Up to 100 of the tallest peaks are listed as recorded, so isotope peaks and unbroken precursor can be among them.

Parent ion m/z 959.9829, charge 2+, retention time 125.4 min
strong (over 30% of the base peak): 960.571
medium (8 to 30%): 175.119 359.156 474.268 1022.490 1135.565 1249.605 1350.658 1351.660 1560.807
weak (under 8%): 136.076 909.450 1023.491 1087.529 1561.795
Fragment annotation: 1560.807 (y14), 359.156 (b3), 474.268 (y4), 175.119 (y1), 1135.565 (y10), 1249.605 (y11), 1022.490 (y9), 1350.658 (y12), 1351.660 (y12 13C), 1023.491 (y9 13C)
Sequences that fit:
- KDDPLTNLNTAFDVAER	90%
Modified residues: none
Chemical formula: C82H131N23O30
Theoretical neutral mass: 1917.9432 Da
Neutral mass: 1917.951 Da
Order taken from the database: K1-D3, P4-L5, N9-D13, V14-E16

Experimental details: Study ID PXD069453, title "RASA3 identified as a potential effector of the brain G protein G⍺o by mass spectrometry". The sample was sourced from Mus musculus. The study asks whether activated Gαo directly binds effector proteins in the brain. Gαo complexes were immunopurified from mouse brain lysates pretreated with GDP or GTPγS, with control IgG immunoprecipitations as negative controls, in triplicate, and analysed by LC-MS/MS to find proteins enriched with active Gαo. For digestion, trypsin was used. The instrument used was Q Exactive Plus.